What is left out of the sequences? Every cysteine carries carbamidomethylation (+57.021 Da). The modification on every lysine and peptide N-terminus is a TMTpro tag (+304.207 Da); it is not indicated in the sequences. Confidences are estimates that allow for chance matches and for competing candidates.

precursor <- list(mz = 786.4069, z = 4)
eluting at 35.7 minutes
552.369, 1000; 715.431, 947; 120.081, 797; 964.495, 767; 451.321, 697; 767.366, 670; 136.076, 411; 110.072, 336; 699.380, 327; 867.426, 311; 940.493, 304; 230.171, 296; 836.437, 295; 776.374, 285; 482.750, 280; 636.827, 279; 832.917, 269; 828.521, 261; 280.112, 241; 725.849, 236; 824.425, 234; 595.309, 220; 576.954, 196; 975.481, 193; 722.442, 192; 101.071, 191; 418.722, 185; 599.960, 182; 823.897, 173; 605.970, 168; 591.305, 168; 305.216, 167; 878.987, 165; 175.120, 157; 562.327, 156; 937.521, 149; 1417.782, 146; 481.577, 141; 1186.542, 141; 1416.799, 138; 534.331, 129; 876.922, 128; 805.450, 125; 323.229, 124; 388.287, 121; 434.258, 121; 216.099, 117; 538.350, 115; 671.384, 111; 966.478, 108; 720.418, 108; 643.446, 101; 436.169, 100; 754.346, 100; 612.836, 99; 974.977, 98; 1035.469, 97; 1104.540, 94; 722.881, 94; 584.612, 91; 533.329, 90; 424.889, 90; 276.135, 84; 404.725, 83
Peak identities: y1 +K at 451.321, y2 +T at 552.369, y3 +Y at 715.431, y4 +L at 828.521, b1 +E at 434.258, b3 +QH at 699.380, b4 +H at 836.437, b4++ at 418.722, b5 +Q at 964.495, b5++ at 482.750, b7++ +PQ at 595.309, b9++ +TC at 725.849, b10++ +T at 776.374, b11++ +L at 832.917, b8-H2O++ at 636.827, b10-H2O++ at 767.366, b11-H2O++ at 823.897, b12-H2O++ at 867.426, a2 at 534.331, a3 at 671.384, internal SQ at 216.099, internal FQ at 276.135, internal QCF at 436.169, immonium Q at 101.071, immonium H at 110.072, immonium F at 120.081, immonium Y at 136.076, whole tag at 305.216
Best hit: EQHHQPQTCTLSQCFQLYTK
Chance of being right: 90%
Modified residues: only the fixed ones
Elemental formula: C124[13C]14H214N34[15N]4O41S2
Calculated monoisotopic mass: 3141.5621 Da
Precursor mass error: +11.6 ppm
Intensity explained: 65%
Organism: Mus musculus

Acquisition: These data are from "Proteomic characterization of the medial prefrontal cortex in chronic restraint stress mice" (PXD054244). The sample originates from Mus musculus. Sample conditions: material: medial prefrontal cortex. Digest: trypsin. Data were collected on Orbitrap Fusion Lumos.